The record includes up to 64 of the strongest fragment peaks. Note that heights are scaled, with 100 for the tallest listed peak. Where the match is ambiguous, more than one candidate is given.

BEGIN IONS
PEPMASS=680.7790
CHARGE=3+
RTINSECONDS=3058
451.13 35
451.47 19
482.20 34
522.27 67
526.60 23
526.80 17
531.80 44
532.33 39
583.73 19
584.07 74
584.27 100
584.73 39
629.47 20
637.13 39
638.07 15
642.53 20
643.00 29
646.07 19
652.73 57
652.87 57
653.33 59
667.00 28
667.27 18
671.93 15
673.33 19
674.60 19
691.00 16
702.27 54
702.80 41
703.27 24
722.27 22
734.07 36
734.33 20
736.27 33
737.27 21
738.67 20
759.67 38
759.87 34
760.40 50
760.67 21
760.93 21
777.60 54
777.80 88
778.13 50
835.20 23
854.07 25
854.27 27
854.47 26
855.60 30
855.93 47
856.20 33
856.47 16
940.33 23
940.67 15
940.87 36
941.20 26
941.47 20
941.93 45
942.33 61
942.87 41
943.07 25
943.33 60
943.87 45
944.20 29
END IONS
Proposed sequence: [+304.2071]-K[+304.2071]LLVK[+114.0317]VDAK[+304.2071]
Probability: 90%
Mods: a TMTpro tag on the N-terminus, a TMTpro tag on K1, glutarylation on K5 and a TMTpro tag on K9; Precursor mass error: -1.2 ppm; Backbone bonds with an ion: 5 of 8; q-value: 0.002; Protein's organism: Homo sapiens; Observed mass: 2039.315 Da
Peak identities:
mz,ion
451.13,y1+
522.27,y2+
531.80,b4++
653.33,b5++
702.80,b6++
736.27,y4+
760.40,b7++

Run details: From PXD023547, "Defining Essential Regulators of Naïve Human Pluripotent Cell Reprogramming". This sample is of Homo sapiens origin. Recorded for this sample: material: pluripotent stem cell chromatin; extract: anti-PCGF3+5 chromatin immunoprecipitation (RIME). The sample was digested using trypsin. Fragmentation was carried out by CID, with Orbitrap Fusion Lumos as the instrument. Fragment m/z values are accurate only to about 0.5.